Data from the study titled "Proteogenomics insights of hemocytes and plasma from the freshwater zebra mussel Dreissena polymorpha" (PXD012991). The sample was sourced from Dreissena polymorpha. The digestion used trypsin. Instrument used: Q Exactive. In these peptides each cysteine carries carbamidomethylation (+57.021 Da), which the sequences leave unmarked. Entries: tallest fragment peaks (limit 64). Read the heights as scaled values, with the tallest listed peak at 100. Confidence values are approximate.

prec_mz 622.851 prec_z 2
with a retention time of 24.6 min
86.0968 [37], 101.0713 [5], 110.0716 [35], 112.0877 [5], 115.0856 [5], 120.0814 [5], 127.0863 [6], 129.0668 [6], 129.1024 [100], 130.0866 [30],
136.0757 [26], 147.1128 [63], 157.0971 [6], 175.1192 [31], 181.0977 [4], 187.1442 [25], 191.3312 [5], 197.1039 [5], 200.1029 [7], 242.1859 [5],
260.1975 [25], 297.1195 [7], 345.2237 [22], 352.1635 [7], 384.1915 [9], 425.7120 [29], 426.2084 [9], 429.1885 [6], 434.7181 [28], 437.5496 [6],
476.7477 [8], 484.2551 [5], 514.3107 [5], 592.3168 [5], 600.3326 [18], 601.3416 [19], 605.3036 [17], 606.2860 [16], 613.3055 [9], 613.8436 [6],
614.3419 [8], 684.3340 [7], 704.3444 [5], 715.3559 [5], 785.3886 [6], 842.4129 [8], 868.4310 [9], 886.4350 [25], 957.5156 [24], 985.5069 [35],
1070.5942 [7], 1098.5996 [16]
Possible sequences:
- RGAAGAEATTVLK: 99%
PTMs: none
Elemental formula: C52H93N17O18
Share of listed intensity explained: 59%
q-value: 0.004
Protein: Actin-related protein 2/3 complex subunit (DPMN_024500, A0A9D4RBN6)
Location: 309-321
Interpreted peaks: y1-H2O (129.1024), y1 (147.1128), Imm-L/I (86.0968), b11 (985.5069), y1-NH3 (130.0866), b10-H2O^2 (434.7181), b10 (886.4350), y2 (260.1975), a11 (957.5156), b12 (1098.5996), b9-H2O^2 (384.1915), b7 (613.3055), b10-H2O (868.4310), prec-NH3^2 (614.3419), y12-H2O (1070.5942), internal-GAA (200.1029), b8 (684.3340), b9 (785.3886), prec-H2O^2 (613.8436), internal-GA (129.0668), b2-NH3 (197.1039), b6 (484.2551), Imm-R-NH3 (112.0877), y2-H2O (242.1859), internal-GA-CO (101.0713)